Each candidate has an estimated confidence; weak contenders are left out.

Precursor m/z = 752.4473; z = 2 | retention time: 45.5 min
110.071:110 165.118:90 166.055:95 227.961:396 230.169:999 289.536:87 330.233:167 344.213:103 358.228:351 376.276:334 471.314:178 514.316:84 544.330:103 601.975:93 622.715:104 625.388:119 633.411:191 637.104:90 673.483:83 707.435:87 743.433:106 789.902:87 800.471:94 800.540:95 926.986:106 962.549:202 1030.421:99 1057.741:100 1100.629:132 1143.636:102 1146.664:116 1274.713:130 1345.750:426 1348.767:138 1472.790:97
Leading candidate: [TMT6plex]-QIAGGSQSGLK[TMT6plex]
Estimated probability: 99%
Calculated mass: 1502.8822 Da
Explained intensity: 45%
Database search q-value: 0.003
Protein's organism: Drosophila melanogaster
Observed mass: 1502.880 Da
Ion assignments:
230.17 → tag ion
330.23 → a1
358.23 → b1
376.28 → y1
471.31 → b2
633.41 → y4
743.43 → b6
962.55 → y8
1146.66 → y10

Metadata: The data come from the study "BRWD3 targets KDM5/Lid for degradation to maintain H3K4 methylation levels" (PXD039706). Species sampled: Drosophila melanogaster. Sample conditions: material: embryos; time: 18-24 h after egg laying; extract: anti-HA immunoprecipitation; mixed conditions: BRWD3-HA IP and Oregon-R control IP, 3 replicates each. Digestion enzyme: trypsin. Instrument: Orbitrap Fusion; fragmentation: HCD.